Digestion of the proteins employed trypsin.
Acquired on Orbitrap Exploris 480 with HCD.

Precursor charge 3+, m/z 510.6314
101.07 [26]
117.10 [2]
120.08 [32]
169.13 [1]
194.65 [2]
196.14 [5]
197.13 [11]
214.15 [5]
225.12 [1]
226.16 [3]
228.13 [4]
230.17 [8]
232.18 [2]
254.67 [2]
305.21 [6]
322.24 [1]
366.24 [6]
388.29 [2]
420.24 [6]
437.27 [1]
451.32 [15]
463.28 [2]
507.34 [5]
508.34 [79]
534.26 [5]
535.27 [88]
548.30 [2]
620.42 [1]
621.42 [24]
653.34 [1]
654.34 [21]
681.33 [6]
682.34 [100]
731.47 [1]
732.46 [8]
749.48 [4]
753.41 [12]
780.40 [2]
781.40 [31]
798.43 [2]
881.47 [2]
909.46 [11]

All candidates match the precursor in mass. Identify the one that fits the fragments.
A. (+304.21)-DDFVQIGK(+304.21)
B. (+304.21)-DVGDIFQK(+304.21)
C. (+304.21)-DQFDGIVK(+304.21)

Selected: A, (+304.21)-DDFVQIGK(+304.21).

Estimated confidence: 99%
Marked peaks: 101.07 = immonium Q | 120.08 = immonium F | 226.16 = y1++ | 228.13 = VQ internal | 254.67 = y2++ | 305.21 = tag ion | 420.24 = b1+ | 451.32 = y1+ | 508.34 = y2+ | 535.27 = b2+ | 621.42 = y3+ | 654.34 = a3+ | 682.34 = b3+ | 731.47 = y4-H2O+ | 732.46 = y4-NH3+ | 749.48 = y4+ | 753.41 = a4+ | 781.40 = b4+ | 881.47 = a5+ | 909.46 = b5+